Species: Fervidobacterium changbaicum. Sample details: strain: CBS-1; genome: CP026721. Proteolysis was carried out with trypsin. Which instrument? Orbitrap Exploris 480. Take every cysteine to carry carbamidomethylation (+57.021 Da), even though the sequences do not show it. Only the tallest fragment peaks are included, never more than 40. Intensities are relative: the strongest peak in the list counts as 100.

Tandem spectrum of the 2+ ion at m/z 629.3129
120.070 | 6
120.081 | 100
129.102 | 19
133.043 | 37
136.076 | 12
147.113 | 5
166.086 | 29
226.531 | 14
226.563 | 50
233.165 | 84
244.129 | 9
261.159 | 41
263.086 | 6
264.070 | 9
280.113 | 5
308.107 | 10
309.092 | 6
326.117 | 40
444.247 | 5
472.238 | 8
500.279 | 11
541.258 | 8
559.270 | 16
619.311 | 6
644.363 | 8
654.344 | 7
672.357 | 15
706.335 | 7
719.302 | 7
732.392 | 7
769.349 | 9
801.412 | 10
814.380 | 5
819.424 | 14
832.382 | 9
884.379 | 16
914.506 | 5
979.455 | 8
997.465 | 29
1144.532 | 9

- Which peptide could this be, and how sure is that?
    IFLDKDSICF (99%)

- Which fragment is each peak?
  imm. F: 120.081
imm. C(cam): 133.043
y1: 166.086
a2: 233.165
internal DK: 244.129
b2: 261.159
y2-H2O: 308.107
y2: 326.117
internal KDSI: 444.247
internal LDKD: 472.238
b6: 732.392
y6: 769.349
b7-H2O: 801.412
b7: 819.424
y7: 884.379
y8-H2O: 979.455
y8: 997.465
y9: 1144.532